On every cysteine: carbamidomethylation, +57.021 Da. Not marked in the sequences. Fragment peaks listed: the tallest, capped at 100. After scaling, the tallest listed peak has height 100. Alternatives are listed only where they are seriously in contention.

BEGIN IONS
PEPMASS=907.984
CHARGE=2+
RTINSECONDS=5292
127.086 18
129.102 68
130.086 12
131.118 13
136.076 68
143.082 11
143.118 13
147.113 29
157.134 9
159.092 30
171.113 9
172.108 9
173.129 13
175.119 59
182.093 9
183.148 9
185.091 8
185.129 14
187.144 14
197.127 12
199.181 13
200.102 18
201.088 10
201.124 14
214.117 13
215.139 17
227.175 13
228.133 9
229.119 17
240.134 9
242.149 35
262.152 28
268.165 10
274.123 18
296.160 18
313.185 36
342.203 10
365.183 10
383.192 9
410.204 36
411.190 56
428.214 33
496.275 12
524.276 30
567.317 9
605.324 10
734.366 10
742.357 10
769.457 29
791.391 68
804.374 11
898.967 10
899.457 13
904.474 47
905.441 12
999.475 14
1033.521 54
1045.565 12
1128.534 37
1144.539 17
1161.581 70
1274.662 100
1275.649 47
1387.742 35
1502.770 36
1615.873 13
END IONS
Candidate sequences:
- QALDILQELGETLESR - strong, 90%
Mods: none
Molecular formula: C77H131N21O29
Calculated monoisotopic mass: 1813.9422 Da
Intensity explained: 64%
Bonds covered: 12 of 15
Protein match: Uncharacterized protein (DPMN_109812, A0A9D4KBR0)
Organism: Dreissena polymorpha
Measured neutral mass: 1813.953 Da
Peak labels:
1274.662  y11
1161.581  y10
791.391  y7
175.119  y1
411.190  b4-NH3
1033.521  y9
904.474  y8
313.185  b3
1502.770  y13
410.204  b4-H2O
242.149  int LQ
1387.742  y12
428.214  b4
524.276  b5-NH3
262.152  y2
296.160  b3-NH3
200.102  b2
215.139  int TL
229.119  int LD
1144.539  y10-NH3
201.124  int LD-CO
187.144  int TL-CO
185.129  int AL
1615.873  y14
227.175  int IL
899.457  precursor-NH3++
199.181  int IL-CO
143.118  int LG-CO
197.127  int TL-H2O
898.967  precursor-H2O++
605.324  y5
734.366  y6
342.203  int LDI
182.093  b2-H2O
171.113  int LG
172.108  a2
157.134  int AL-CO

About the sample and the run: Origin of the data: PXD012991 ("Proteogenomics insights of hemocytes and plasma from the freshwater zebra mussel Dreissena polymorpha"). organism=Dreissena polymorpha. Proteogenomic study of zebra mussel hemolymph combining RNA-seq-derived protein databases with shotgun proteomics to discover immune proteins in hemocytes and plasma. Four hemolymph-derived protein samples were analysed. Digestion protease: trypsin. What were the spectra measured on? Q Exactive.